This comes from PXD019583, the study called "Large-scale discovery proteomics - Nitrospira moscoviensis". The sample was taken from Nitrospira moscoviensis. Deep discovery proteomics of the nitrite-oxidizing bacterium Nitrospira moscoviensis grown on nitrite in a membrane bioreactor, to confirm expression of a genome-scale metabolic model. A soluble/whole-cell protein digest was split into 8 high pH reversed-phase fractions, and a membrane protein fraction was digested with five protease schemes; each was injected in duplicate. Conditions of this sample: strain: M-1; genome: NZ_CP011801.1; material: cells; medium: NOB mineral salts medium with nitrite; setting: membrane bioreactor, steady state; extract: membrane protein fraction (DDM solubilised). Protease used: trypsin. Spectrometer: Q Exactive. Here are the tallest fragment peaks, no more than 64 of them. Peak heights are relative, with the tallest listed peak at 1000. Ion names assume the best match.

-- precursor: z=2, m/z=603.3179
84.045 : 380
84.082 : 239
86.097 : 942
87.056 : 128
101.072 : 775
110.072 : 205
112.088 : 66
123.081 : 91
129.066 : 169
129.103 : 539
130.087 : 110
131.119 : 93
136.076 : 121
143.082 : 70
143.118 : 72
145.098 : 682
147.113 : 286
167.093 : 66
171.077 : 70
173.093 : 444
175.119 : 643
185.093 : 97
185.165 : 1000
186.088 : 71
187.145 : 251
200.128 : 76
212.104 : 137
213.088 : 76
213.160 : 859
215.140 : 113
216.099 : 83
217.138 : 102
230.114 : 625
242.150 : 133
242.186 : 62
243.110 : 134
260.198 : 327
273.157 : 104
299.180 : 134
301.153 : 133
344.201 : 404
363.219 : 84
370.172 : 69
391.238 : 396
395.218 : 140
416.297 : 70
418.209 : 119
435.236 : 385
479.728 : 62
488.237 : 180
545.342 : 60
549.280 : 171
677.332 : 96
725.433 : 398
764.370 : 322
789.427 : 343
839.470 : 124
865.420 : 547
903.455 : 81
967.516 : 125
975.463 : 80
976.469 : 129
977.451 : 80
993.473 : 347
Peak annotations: 175.119 -> y1 +R | 865.420 -> y6 | 993.473 -> y7 +Q | 213.160 -> b2 +VL | 975.463 -> y7-H2O | 488.237 -> y7-H2O++ | 185.165 -> a2 | 84.045 -> Imm-E-H2O | 86.097 -> Imm-L/I | 101.072 -> Imm-Q | 112.088 -> Imm-R-NH3
Plausible peptides:
  VLQEREFER	highly likely
Matched intensity: 37%